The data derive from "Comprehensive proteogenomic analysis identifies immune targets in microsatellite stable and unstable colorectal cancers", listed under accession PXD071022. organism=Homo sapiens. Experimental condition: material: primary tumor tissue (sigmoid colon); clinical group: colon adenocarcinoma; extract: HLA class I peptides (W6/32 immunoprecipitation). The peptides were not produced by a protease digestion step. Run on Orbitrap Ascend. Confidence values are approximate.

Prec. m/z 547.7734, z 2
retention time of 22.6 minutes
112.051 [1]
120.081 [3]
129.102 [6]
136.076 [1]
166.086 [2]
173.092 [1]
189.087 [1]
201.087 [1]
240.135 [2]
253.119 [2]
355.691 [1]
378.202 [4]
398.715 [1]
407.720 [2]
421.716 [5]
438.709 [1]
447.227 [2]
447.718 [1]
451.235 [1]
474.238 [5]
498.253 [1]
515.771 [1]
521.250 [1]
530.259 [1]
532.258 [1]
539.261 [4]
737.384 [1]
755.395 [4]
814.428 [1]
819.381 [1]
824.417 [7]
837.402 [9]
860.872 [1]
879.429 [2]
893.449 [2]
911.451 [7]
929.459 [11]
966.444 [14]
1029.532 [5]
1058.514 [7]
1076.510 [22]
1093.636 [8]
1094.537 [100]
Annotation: 120.081 is immonium F; 166.086 is y_1; 240.135 is b_2-18; 253.119 is y_2; 378.202 is b_6(2+); 421.716 is b_7(2+); 539.261 is precursor-17(2+); 737.384 is b_6-18; 755.395 is b_6; 824.417 is b_7-18; 837.402 is y_7; 911.451 is b_8-18; 929.459 is b_8; 966.444 is y_8; 1094.537 is precursor
Proposed peptides:
- KEFRGHSSF, 0.99
Chemical formula: C49H71N15O14
Precursor mass error: +1.6 ppm
Cleavages seen: 5 of 8
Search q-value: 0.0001
Neutral mass: 1093.532 Da
Order taken from the database: F3-H6